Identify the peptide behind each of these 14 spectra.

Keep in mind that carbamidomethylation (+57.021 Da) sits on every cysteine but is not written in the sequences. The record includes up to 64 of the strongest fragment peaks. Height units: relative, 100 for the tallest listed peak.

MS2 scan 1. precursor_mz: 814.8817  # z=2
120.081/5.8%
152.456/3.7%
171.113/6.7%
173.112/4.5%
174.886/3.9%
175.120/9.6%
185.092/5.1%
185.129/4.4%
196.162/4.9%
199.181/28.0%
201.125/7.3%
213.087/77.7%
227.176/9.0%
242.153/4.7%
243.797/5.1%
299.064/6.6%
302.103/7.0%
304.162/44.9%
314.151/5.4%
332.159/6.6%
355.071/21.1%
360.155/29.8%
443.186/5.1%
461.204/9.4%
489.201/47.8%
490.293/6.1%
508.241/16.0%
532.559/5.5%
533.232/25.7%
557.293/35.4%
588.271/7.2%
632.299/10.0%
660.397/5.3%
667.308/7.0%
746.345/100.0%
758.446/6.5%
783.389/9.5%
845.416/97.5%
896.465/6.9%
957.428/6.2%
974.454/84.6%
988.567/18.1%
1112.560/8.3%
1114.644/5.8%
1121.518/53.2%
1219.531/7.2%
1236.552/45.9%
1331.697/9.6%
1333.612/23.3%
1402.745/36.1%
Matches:
1. [Gln->pyro-Glu]-QALPDFEVNVNDER (confidence 99%)
Marked peaks: {"120.081": "imm(F)", "175.120": "y1", "185.092": "int PD-CO", "185.129": "int AL", "213.087": "int PD", "304.162": "y2", "360.155": "int PDF", "443.186": "int NVND", "489.201": "int PDFE", "508.241": "b5", "533.232": "y4", "588.271": "int PDFEV", "632.299": "y5", "667.308": "y11²⁺", "746.345": "y6", "845.416": "y7", "957.428": "y8-NH3", "974.454": "y8", "1121.518": "y9", "1219.531": "y10-NH3", "1236.552": "y10", "1333.612": "y11"}

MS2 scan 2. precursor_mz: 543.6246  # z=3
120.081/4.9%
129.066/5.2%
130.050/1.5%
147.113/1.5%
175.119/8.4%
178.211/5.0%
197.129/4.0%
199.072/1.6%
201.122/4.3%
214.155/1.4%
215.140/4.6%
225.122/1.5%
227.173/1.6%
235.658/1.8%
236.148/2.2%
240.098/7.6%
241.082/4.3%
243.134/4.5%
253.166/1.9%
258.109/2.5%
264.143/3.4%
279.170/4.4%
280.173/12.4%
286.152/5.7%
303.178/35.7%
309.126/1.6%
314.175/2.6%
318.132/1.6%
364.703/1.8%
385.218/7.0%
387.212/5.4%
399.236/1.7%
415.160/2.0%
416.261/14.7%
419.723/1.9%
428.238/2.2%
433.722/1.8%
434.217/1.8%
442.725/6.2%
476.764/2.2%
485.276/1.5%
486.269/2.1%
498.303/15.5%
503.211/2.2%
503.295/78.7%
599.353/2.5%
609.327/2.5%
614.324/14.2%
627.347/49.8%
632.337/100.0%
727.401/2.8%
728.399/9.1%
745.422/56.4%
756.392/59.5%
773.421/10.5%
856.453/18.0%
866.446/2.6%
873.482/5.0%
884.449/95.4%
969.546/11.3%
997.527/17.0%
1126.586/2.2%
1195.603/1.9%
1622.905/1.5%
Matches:
1. EQLKQEQAAAKADAK (confidence 90%)
Protein: IQ and AAA domain-containing protein 1-like (LOC113498717, A0A7E5W2W0) | Residues: 414-428
Marked peaks: {"147.113": "y1", "201.122": "y2-NH3", "240.098": "b2-H2O", "241.082": "b2-NH3", "258.109": "b2", "314.175": "b5²⁺", "364.703": "y8-NH3²⁺", "428.238": "y9-H2O²⁺", "433.722": "b7-H2O²⁺", "434.217": "b7-NH3²⁺", "442.725": "b7²⁺", "498.303": "int QLKQ", "599.353": "a5", "627.347": "b5", "728.399": "y8-NH3", "745.422": "y8", "756.392": "b6", "856.453": "y9-NH3", "866.446": "b7-H2O", "873.482": "y9", "884.449": "b7"}

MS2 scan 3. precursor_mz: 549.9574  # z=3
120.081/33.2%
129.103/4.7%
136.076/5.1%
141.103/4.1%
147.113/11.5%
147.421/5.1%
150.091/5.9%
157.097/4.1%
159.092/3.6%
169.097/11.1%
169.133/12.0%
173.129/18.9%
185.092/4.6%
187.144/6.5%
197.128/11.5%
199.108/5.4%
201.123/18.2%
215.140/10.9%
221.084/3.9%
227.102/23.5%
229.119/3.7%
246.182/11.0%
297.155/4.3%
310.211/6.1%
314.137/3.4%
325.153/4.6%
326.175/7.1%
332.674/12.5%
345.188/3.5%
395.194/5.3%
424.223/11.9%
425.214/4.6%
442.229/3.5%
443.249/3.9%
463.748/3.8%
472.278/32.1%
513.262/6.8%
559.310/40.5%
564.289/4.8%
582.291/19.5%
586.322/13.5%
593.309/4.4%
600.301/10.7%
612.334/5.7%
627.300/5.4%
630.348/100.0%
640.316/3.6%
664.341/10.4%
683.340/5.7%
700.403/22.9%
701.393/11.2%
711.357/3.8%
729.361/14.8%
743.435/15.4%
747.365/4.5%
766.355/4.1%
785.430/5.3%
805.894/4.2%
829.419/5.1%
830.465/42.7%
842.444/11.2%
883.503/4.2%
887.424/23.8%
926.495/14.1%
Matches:
1. SPASVASFASIASPEVK (confidence 99%)
Protein: Myocardin-related transcription factor B isoform X1 (LOC113501128, A0A7E5WBB5) | Residues: 462-478
Marked peaks: {"120.081": "imm(F)", "129.103": "y1-H2O", "141.103": "int PA-CO", "147.113": "y1", "157.097": "a2", "169.097": "int PA", "173.129": "int SI-CO", "185.092": "b2", "199.108": "int PE-CO", "201.123": "int SI", "227.102": "int PE", "229.119": "int EV", "246.182": "y2", "314.137": "int SPE", "325.153": "b4-H2O", "326.175": "int PEV", "424.223": "b5-H2O", "442.229": "b5", "472.278": "y4", "559.310": "y5", "582.291": "b7-H2O", "600.301": "b7", "612.334": "y6-H2O", "630.348": "y6", "729.361": "b8-H2O", "743.435": "y7", "747.365": "b8", "830.465": "y8", "887.424": "b10-H2O"}

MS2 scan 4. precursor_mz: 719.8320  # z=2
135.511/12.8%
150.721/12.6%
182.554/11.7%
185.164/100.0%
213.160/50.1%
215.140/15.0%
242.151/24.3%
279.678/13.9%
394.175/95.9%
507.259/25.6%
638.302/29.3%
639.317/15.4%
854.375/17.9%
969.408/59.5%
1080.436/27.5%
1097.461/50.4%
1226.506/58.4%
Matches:
1. VLEQDSEMICSK (confidence 99%)
Protein: mitogen-activated protein kinase kinase kinase (LOC113497144, A0A7E5VVH1) | Residues: 1035-1046
Marked peaks: {"185.164": "a2", "213.160": "b2", "394.175": "y3", "507.259": "y4", "638.302": "y5", "854.375": "y7", "969.408": "y8", "1080.436": "y9-NH3", "1097.461": "y9", "1226.506": "y10"}

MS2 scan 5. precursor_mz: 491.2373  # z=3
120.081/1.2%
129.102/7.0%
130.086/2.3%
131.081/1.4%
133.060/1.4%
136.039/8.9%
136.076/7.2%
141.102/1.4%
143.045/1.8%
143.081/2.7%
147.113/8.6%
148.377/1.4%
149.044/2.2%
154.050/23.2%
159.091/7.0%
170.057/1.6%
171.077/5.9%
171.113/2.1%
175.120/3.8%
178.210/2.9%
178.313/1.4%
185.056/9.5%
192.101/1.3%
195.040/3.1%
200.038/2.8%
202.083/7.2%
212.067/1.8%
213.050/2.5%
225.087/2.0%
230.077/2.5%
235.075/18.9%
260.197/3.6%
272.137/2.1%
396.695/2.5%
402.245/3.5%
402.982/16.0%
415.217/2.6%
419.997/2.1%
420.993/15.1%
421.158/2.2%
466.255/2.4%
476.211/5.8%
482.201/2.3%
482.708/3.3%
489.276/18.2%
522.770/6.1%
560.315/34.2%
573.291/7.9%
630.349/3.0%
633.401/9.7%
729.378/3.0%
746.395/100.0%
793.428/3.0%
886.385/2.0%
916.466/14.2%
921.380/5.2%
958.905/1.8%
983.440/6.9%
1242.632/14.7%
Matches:
1. DNPTGGHCPIYIK (confidence 99%)
Marked peaks: {"129.102": "y1-H2O", "130.086": "y1-NH3", "136.076": "imm(Y)", "147.113": "y1", "202.083": "a2", "212.067": "b2-H2O", "213.050": "b2-NH3", "230.077": "b2", "260.197": "y2", "522.770": "y9²⁺", "573.291": "y10²⁺", "633.401": "y5", "793.428": "y6", "1242.632": "y11"}

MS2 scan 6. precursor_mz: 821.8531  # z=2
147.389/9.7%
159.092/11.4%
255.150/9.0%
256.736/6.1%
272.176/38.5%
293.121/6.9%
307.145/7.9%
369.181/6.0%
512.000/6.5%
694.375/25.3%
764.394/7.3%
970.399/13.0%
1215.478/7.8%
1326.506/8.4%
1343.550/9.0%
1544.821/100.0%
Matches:
1. WLQNMNEQEYCK (confidence 90%)
Protein: Glutathione S-transferase 1-like (LOC113503312, A0A7E5WJU8) | Residues: 188-199
Marked peaks: {"159.092": "imm(W)", "272.176": "a2", "307.145": "y2", "970.399": "y7", "1215.478": "y9", "1326.506": "y10-NH3", "1343.550": "y10"}

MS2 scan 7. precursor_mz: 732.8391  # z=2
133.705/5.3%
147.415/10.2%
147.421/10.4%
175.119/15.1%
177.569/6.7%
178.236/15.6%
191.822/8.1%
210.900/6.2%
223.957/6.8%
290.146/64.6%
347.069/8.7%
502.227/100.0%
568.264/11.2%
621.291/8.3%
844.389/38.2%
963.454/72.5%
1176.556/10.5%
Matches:
1. LSEGPHGLGDPDDR (confidence 90%)
Protein: COX assembly mitochondrial protein (LOC113492799, A0A7E5VDC5) | Residues: 11-24
Marked peaks: {"175.119": "y1", "290.146": "y2", "502.227": "y4", "568.264": "y11²⁺", "844.389": "y8", "963.454": "b10"}

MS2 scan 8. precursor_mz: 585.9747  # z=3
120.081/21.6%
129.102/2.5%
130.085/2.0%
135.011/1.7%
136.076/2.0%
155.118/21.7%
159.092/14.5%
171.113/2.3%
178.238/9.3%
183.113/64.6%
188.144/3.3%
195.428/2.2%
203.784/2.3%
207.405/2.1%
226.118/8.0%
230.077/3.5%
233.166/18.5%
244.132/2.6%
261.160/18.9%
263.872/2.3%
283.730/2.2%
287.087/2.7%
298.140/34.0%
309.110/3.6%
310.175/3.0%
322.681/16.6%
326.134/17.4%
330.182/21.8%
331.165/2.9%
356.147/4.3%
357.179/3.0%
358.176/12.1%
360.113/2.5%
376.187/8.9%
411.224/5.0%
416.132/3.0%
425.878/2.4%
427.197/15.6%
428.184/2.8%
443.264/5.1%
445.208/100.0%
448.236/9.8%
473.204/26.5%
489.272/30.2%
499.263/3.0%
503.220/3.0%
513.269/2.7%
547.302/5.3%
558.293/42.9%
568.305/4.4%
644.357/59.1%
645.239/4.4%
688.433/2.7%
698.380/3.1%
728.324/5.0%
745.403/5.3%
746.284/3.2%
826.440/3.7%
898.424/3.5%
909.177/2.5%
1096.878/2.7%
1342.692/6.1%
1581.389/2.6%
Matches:
1. VAPQPEEFLTPVICR (confidence 90%)
Protein: Breast cancer type 1 susceptibility protein-like isoform X1 (LOC113497643, A0A7E5VXI2) | Residues: 790-804
Marked peaks: {"120.081": "imm(F)", "171.113": "b2", "322.681": "y5²⁺", "448.236": "y3", "547.302": "y4", "644.357": "y5", "745.403": "y6", "898.424": "b8", "1342.692": "y11-H2O"}

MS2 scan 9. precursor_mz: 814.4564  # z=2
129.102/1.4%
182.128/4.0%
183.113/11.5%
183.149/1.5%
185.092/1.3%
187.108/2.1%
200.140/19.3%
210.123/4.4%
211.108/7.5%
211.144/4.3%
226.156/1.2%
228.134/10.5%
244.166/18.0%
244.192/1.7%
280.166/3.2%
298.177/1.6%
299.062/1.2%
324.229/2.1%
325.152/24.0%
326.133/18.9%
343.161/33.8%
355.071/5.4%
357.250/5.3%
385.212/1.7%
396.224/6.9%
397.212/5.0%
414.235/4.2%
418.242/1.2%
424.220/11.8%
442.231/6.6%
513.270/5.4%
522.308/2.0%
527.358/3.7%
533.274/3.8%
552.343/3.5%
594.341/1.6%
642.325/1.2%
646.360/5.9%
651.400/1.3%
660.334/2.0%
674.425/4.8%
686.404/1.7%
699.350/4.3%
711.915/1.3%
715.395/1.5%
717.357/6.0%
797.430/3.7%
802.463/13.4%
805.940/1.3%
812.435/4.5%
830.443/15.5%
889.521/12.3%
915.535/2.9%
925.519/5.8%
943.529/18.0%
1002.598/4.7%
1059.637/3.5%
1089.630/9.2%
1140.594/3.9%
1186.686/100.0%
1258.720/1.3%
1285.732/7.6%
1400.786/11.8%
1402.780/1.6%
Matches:
1. QVDVPSLSGAFGILPK (confidence 99%)
Protein: F-ATPase delta subunit (LOC113497650, A0A7E5VYC2) | Residues: 48-63
Marked peaks: {"129.102": "y1-H2O", "183.149": "int LP-CO", "185.092": "int PS", "200.140": "a2", "210.123": "b2-H2O", "211.108": "b2-NH3", "211.144": "int LP", "226.156": "y2-H2O", "228.134": "b2", "244.166": "y2", "280.166": "int PSL-H2O", "298.177": "int PSL", "324.229": "int ILP", "325.152": "b3-H2O", "326.133": "b3-NH3", "343.161": "b3", "357.250": "y3", "385.212": "int PSLS", "414.235": "a4", "424.220": "b4-H2O", "442.231": "b4", "513.270": "int PSLSGA", "527.358": "y5", "674.425": "y6", "805.940": "p-NH3²⁺", "889.521": "y9", "1002.598": "y10", "1089.630": "y11", "1186.686": "y12", "1400.786": "y14"}

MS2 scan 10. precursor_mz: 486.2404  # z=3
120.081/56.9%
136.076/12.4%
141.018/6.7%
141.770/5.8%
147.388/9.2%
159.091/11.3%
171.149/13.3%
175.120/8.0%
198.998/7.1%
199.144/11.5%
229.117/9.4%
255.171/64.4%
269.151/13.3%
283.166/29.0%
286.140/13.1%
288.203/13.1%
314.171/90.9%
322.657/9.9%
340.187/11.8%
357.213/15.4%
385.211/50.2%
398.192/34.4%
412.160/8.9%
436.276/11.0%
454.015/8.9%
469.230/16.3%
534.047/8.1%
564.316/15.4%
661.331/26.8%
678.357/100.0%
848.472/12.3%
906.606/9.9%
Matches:
1. GSFSETGINEFLR (confidence 90%)
Marked peaks: {"120.081": "imm(F)", "175.120": "y1", "288.203": "y2", "564.316": "y4", "661.331": "y5-NH3", "678.357": "y5", "848.472": "y7"}

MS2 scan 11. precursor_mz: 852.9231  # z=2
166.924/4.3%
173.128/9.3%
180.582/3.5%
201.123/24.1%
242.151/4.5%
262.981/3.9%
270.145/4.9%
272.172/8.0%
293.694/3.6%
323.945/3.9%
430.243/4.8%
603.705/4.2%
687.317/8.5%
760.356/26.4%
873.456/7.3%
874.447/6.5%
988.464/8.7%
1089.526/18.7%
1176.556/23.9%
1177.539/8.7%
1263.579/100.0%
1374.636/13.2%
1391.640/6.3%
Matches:
1. SLLQSSTDISNEGTPR (confidence 99%)
Protein: Centromere protein J (LOC113503179, A0A7E5WL10) | Residues: 70-85
Marked peaks: {"173.128": "a2", "201.123": "b2", "242.151": "int LQ", "272.172": "y2", "430.243": "y4", "687.317": "y13-H2O²⁺", "760.356": "y7", "873.456": "y8", "988.464": "y9", "1089.526": "y10", "1176.556": "y11", "1263.579": "y12", "1374.636": "y13-NH3", "1391.640": "y13"}

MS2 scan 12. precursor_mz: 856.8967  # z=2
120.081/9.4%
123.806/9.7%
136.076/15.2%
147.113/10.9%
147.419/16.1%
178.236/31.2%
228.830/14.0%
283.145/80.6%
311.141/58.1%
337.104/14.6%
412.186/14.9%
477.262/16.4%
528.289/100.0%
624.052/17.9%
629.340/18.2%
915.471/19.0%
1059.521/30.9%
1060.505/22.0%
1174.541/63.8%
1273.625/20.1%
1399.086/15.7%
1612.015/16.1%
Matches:
1. FYEVDGSTNATPGQAR (confidence 90%)
Marked peaks: {"120.081": "imm(F)", "136.076": "imm(Y)", "283.145": "a2", "311.141": "b2", "412.186": "a3", "528.289": "y5", "629.340": "y6", "915.471": "y9", "1059.521": "y11", "1174.541": "y12", "1273.625": "y13"}

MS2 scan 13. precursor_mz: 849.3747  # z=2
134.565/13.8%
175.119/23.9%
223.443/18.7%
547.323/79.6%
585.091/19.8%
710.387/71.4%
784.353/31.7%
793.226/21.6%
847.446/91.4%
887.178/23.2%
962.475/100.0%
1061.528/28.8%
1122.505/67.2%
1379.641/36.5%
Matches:
1. MSTSDDVDHYSLATR (confidence 90%)
Protein: ATPase family protein 2 homolog (LOC113497517, A0A7E5VX36) | Residues: 666-680
Marked peaks: {"175.119": "y1", "547.323": "y5", "710.387": "y6", "847.446": "y7", "962.475": "y8"}

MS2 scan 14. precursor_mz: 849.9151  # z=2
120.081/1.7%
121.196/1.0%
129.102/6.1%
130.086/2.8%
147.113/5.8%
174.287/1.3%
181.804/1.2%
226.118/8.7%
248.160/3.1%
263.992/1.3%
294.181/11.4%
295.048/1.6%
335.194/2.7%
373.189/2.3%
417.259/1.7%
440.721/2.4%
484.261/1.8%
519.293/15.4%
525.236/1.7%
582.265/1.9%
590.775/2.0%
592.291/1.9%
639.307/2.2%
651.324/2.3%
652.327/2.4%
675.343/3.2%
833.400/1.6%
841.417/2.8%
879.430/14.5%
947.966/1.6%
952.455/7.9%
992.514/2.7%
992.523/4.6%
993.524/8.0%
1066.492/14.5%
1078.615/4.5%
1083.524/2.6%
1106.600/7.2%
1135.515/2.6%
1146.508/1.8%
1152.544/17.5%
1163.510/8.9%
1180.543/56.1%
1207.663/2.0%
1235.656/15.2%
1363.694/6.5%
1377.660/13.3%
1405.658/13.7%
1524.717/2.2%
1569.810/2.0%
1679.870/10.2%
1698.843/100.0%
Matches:
1. LFREEYNNNPQFK (confidence 99%)
Protein: Uncharacterized protein LOC113505954 (LOC113505954, A0A7E5WWU7) | Residues: 329-341
Marked peaks: {"120.081": "imm(F)", "129.102": "y1-H2O", "130.086": "y1-NH3", "147.113": "y1", "294.181": "y2", "373.189": "int PQF", "417.259": "b3", "519.293": "y4", "525.236": "b8-NH3²⁺", "582.265": "b9-NH3²⁺", "590.775": "b9²⁺", "639.307": "b10²⁺", "675.343": "b5", "841.417": "p-NH3²⁺", "952.455": "b7", "1066.492": "b8", "1135.515": "y9-H2O", "1152.544": "a9", "1163.510": "b9-NH3", "1180.543": "b9", "1377.660": "a11", "1405.658": "b11"}

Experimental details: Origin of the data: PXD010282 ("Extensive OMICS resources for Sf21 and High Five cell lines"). Species in the dataset: Spodoptera frugiperda and Trichoplusia ni. The proteins had been digested by trypsin. Multiply charged fragments may be listed at their singly charged m/z, since the data were charge-deconvoluted.